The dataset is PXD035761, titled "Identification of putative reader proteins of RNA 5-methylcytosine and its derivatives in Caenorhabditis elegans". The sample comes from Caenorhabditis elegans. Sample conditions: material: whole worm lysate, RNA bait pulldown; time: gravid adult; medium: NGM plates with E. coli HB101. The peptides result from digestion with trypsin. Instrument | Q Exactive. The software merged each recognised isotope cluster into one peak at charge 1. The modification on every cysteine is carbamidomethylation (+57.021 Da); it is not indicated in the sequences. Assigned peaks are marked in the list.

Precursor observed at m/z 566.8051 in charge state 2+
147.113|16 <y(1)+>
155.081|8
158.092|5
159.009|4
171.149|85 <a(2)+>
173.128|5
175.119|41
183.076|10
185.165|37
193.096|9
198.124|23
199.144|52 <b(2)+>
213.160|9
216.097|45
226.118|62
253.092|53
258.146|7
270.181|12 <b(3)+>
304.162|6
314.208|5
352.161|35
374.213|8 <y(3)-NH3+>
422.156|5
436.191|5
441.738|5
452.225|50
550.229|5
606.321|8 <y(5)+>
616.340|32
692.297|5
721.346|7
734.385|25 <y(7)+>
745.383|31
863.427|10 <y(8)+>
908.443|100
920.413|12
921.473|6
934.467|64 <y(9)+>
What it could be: {"VVAEGATNMLK": "99%"}
Modified residues: none
Molecular formula: C48H85N13O16S
Error: -0.1 ppm
Intensity explained: 31%
Bond coverage: 5 of 10
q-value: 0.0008
Protein match: Uncharacterized protein ZK1098.2 (ZK1098.2, P34601)
Protein positions: 272-282
Protein's organism: Caenorhabditis elegans